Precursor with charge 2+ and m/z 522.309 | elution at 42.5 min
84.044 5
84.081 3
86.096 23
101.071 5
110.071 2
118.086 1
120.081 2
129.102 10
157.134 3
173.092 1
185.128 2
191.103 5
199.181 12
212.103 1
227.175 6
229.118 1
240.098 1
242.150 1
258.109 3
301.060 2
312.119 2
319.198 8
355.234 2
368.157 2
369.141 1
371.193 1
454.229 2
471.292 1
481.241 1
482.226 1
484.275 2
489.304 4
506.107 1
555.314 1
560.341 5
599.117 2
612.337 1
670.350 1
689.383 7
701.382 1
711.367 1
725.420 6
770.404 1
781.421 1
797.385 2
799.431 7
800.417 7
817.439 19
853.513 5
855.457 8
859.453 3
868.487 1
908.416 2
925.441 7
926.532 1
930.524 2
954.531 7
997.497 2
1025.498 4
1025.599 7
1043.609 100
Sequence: LLQEAGIKTA, probability 99%
Elemental formula: C46H82N12O15 | Monoisotopic mass: 1042.6023 Da | Matched intensity: 74% | Bonds covered: 8 of 9 | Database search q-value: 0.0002 | Protein: Bifunctional phosphoribosylaminoimidazole carboxylase/phosphoribosylaminoimidazole succinocarboxamide synthetase (PAICS, P22234) | Organism: Homo sapiens | Neutral mass: 1042.603 Da
Ions assigned: 1043.609 [p+], 86.096 [imm. L/I], 817.439 [y8+], 199.181 [a2+], 319.198 [y3+], 689.383 [y7+], 800.417 [y8-NH3+], 799.431 [y8-H2O+], 227.175 [b2+], 725.420 [b7+], 560.341 [y6+], 101.071 [imm. Q], 84.044 [imm. E-H2O], 853.513 [b8+], 191.103 [y2+], 489.304 [y5+], 84.081 [imm. K-NH3], 258.109 [EAG internal], 930.524 [y9+], 355.234 [b3+], 484.275 [b4+], 242.150 [AGI internal], 612.337 [b6+], 371.193 [LQE internal], 240.098 [EAG-H2O internal], 555.314 [b5+], 471.292 [y5-H2O+], 173.092 [y2-H2O+]

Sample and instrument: Organism of origin: Homo sapiens. Sample details: run type: fraction series; strain: SK-N-MC expressing HLA-A*02:01; material: cells; health: Ewing sarcoma; treatment: untreated; extract: HLA class I peptides (bb7.2 immunoprecipitation); fraction: 4. The peptides were not produced by a protease digestion step. The instrument in this experiment was Orbitrap Fusion.